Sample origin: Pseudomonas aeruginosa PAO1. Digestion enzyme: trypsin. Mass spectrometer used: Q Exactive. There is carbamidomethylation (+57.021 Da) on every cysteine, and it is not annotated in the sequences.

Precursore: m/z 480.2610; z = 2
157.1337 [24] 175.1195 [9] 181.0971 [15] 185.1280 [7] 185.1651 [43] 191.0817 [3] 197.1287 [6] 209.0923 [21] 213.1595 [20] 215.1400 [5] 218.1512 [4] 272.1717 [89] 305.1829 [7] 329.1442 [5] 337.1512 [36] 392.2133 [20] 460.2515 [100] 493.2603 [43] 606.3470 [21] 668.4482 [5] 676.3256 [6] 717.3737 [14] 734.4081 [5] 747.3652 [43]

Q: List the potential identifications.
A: VIATDPSTR (0.98)

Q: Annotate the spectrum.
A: 157.1337 [internal IA-CO], 175.1195 [y(1)+], 185.1280 [internal IA], 185.1651 [a(2)+], 213.1595 [b(2)+], 460.2515 [y(4)+], 676.3256 [y(6)+], 747.3652 [y(7)+]

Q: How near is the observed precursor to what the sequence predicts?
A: Theoretical m/z 480.2615; mass error -1.0 ppm.

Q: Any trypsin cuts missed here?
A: There are none.

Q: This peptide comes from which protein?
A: Sulfur carrier protein TusA (tusA, Q9I3F3), residues 38 to 46.

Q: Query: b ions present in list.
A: b2.